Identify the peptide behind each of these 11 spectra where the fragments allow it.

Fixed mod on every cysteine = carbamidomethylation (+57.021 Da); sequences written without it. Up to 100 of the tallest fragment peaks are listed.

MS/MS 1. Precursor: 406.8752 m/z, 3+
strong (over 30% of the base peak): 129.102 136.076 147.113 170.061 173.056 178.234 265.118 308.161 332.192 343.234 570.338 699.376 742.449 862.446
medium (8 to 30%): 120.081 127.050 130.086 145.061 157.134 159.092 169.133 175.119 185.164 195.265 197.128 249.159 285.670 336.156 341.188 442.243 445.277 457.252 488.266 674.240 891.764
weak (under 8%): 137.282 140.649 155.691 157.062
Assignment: DGALYELD(-h2o)GRK [0.85]
Fragment ions:
147.11,y1
457.25,y4
570.34,y5
285.67,y5^2
699.38,y6
862.45,y7
488.27,y8^2
173.06,b2
129.10,y1-H2O
130.09,y1-NH3
341.19,y6-H2O^2
145.06,a2
136.08,immonium Y

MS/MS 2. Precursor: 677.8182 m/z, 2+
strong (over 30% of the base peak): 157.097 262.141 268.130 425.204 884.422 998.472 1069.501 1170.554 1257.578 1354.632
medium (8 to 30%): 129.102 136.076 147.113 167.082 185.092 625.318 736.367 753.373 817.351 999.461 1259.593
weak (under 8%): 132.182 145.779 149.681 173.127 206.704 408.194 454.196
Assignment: PSTANMQSLYDK [0.99]
Fragment ions:
147.11,y1
262.14,y2
425.20,y3
625.32,y5
753.37,y6
884.42,y7
998.47,y8
1069.50,y9
1170.55,y10
1257.58,y11
185.09,b2
817.35,b8
129.10,y1-H2O
167.08,b2-H2O
268.13,b3-H2O
454.20,b5-NH3
157.10,a2
1354.63,p
136.08,immonium Y

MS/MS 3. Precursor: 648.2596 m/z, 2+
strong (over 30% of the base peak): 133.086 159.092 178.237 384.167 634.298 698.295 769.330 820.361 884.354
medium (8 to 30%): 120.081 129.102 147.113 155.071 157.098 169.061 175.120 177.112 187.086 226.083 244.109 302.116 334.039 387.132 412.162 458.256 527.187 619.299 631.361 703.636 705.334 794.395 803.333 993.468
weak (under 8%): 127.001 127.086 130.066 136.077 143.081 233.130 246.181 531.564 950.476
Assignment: AN(-nh3)GWDANDM(ox)FR [0.75]
Fragment ions:
175.12,y1
698.30,y5
769.33,y6
884.35,y7
169.06,b2
226.08,b3
412.16,b4
527.19,b5
634.30,y5-CH4SO
705.33,y6-CH4SO
820.36,y7-CH4SO
384.17,a4
244.11,int GW
302.12,int WD
120.08,immonium F
159.09,immonium W

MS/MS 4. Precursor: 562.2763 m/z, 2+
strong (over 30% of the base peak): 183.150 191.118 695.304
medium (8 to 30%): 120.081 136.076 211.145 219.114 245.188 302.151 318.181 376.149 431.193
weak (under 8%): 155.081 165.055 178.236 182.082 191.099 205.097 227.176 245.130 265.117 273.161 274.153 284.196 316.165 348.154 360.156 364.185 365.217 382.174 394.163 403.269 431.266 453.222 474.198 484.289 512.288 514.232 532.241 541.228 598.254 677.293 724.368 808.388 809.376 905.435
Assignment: AFPLPGFET(-h2o)Y [0.75]; or AFPLPGFE(-h2o)TY [0.15]
Localization is not certain.
Fragment ions, assuming the first:
182.08,y1
265.12,y2
394.16,y3
541.23,y4
598.25,y5
695.30,y6
808.39,y7
905.44,y8
219.11,b2
316.17,b3
376.15,y3-H2O
677.29,y6-H2O
191.12,a2
155.08,int PG
183.15,int PL-CO
205.10,int GF
211.15,int PL
245.13,int FP
302.15,int PGF
360.16,int FET(-h2o)
365.22,int PLPG
431.19,int PGFE
512.29,int PLPGF
514.23,int PGFET(-h2o)
120.08,immonium F
136.08,immonium Y

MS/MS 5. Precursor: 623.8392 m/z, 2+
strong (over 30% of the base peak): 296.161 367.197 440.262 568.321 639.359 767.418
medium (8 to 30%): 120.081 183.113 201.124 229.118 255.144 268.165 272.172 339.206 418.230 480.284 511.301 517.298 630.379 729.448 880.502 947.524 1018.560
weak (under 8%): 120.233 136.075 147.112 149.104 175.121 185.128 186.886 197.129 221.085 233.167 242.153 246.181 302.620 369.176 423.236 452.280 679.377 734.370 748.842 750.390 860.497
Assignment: EVASMVLVGDVK [0.99]
Fragment ions:
147.11,y1
246.18,y2
418.23,y4
517.30,y5
630.38,y6
729.45,y7
860.50,y8
947.52,y9
1018.56,y10
229.12,b2
369.18,b4-H2O
201.12,a2

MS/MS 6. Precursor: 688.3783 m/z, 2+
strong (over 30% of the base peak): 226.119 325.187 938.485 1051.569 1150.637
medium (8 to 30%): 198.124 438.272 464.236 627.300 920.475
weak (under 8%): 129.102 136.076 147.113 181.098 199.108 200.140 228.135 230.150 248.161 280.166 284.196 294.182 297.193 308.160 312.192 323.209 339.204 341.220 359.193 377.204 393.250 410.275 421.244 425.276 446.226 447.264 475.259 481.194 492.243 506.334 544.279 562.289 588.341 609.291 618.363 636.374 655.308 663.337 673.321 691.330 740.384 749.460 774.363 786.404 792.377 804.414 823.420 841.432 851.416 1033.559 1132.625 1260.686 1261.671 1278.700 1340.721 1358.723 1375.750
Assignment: PQVLPTIYSETK [0.99]
Fragment ions:
147.11,y1
248.16,y2
377.20,y3
464.24,y4
627.30,y5
740.38,y6
841.43,y7
938.49,y8
1051.57,y9
1150.64,y10
1278.70,y11
226.12,b2
325.19,b3
438.27,b4
636.37,b6
749.46,b7
129.10,y1-H2O
230.15,y2-H2O
359.19,y3-H2O
446.23,y4-H2O
609.29,y5-H2O
823.42,y7-H2O
920.48,y8-H2O
1033.56,y9-H2O
1132.63,y10-H2O
1260.69,y11-H2O
1261.67,y11-NH3
308.16,b3-NH3
421.24,b4-NH3
618.36,b6-H2O
198.12,a2
297.19,a3
410.28,a4
1375.75,p
181.10,int PT-H2O
199.11,int PT
200.14,int QV-CO
228.14,int QV
294.18,int LPT-H2O
312.19,int LPT
341.22,int QVL
425.28,int LPTI
475.26,int PTIY
481.19,int YSET
562.29,int PTIYS
691.33,int PTIYSE
136.08,immonium Y

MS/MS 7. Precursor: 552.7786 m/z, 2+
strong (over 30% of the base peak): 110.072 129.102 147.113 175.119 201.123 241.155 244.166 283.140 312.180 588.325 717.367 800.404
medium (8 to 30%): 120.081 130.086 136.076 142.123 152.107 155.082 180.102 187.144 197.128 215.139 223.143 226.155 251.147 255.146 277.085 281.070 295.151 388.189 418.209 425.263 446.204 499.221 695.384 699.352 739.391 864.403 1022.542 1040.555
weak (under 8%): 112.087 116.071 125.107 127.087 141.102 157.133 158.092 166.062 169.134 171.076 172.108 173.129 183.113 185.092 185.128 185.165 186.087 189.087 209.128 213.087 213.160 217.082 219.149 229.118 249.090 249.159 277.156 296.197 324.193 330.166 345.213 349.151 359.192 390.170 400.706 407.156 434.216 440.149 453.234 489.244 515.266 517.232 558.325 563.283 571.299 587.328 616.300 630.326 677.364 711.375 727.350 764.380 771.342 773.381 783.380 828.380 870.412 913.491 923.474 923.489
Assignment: (fo)-VLM(ox)EYIHR [0.90]
Fragment ions:
175.12,y1
312.18,y2
425.26,y3
588.33,y4
717.37,y5
864.40,y6
489.24,y7^2
241.16,b2
388.19,b3
517.23,b4
158.09,y1-NH3
295.15,y2-NH3
571.30,y4-NH3
699.35,y5-H2O
800.40,y6-CH4SO
913.49,y7-CH4SO
223.14,b2-H2O
324.19,b3-CH4SO
453.23,b4-CH4SO
499.22,b4-H2O
616.30,b5-CH4SO
213.16,a2
390.17,int LM(ox)E
440.15,int M(ox)EY
110.07,immonium H
112.09,immonium R-NH3
136.08,immonium Y

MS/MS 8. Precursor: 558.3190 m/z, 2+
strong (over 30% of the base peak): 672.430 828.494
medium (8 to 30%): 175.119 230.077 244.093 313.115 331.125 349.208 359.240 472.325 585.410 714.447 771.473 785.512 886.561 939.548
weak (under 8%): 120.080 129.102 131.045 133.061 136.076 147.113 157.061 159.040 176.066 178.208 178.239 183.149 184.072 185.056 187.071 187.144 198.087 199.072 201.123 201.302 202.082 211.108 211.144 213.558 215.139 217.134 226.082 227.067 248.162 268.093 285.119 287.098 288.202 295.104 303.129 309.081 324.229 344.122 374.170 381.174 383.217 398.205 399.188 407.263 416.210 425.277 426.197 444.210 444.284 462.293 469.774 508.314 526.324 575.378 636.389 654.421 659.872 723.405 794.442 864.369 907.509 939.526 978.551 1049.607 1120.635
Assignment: N(deam)NTLPLLTTK [0.55]; or NN(deam)TLPLLTTK [0.40]
Localization is not certain.
Fragment ions, assuming the first:
147.11,y1
248.16,y2
349.21,y3
462.29,y4
575.38,y5
672.43,y6
785.51,y7
886.56,y8
230.08,b2
331.13,b3
444.21,b4
129.10,y1-H2O
444.28,y4-H2O
654.42,y6-H2O
313.12,b3-H2O
426.20,b4-H2O
202.08,a2
303.13,a3
183.15,int LP-CO
187.14,int TL-CO
211.14,int LP
215.14,int TL
324.23,int LPL
425.28,int TLPL
526.32,int PLLTT

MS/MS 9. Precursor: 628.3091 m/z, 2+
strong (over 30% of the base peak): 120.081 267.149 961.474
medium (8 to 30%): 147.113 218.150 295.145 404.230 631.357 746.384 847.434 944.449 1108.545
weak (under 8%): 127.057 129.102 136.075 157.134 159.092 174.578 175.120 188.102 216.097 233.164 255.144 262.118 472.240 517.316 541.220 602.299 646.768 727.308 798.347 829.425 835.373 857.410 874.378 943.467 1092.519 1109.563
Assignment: FFNTN(deam)NLWAK [0.98]
Fragment ions:
147.11,y1
218.15,y2
404.23,y3
517.32,y4
631.36,y5
746.38,y6
847.43,y7
961.47,y8
1108.55,y9
295.15,b2
129.10,y1-H2O
829.43,y7-H2O
943.47,y8-H2O
944.45,y8-NH3
472.24,y8-H2O^2
267.15,a2
188.10,int NT-CO
216.10,int NT
262.12,int FN
120.08,immonium F
159.09,immonium W

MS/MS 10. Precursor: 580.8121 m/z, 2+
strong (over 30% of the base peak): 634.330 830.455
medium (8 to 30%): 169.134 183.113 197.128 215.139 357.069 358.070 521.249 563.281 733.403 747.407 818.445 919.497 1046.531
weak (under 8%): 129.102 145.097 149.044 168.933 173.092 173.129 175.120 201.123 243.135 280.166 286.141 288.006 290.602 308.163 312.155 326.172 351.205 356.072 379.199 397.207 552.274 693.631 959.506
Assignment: LSEPVLSCVR as its M+1 isotope [0.99]
Fragment ions:
175.12,y1
521.25,y4
634.33,y5
733.40,y6
830.46,y7
959.51,y8
1046.53,y9
201.12,b2
183.11,b2-H2O
312.16,b3-H2O
173.13,a2
169.13,int PV-CO
197.13,int PV
308.16,int EPV-H2O
326.17,int EPV

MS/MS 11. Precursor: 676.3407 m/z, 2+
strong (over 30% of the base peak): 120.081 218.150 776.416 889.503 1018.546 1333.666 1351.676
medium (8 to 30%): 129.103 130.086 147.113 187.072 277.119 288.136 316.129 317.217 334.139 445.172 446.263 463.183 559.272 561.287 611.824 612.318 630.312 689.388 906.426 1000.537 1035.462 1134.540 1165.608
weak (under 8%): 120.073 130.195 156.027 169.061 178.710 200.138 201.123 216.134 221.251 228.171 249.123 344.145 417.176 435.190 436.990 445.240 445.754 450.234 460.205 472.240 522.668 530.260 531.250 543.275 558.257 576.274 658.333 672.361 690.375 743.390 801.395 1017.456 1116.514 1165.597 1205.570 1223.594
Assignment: EGFEISKDEVAK [0.99]
Fragment ions:
147.11,y1
218.15,y2
317.22,y3
446.26,y4
561.29,y5
689.39,y6
776.42,y7
889.50,y8
1018.55,y9
1165.61,y10
611.82,y11^2
187.07,b2
334.14,b3
463.18,b4
576.27,b5
906.43,b8
1035.46,b9
1134.54,b10
1205.57,b11
129.10,y1-H2O
130.09,y1-NH3
200.14,y2-H2O
201.12,y2-NH3
543.28,y5-H2O
672.36,y6-NH3
1000.54,y9-H2O
169.06,b2-H2O
316.13,b3-H2O
445.17,b4-H2O
558.26,b5-H2O
1017.46,b9-H2O
1116.51,b10-H2O
435.19,a4
1351.68,p
216.13,int SK
249.12,int FE-CO
277.12,int FE
344.15,int DEV
460.21,int SKDE
472.24,int KDEV
120.08,immonium F

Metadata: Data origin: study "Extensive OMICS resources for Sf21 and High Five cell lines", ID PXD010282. Species listed for the study: Spodoptera frugiperda and Trichoplusia ni. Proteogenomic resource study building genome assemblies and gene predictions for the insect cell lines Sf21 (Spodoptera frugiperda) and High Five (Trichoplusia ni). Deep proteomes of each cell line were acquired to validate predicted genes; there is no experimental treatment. Peptides were produced with trypsin as the protease. Note that fragments of known charge are reported as if singly charged.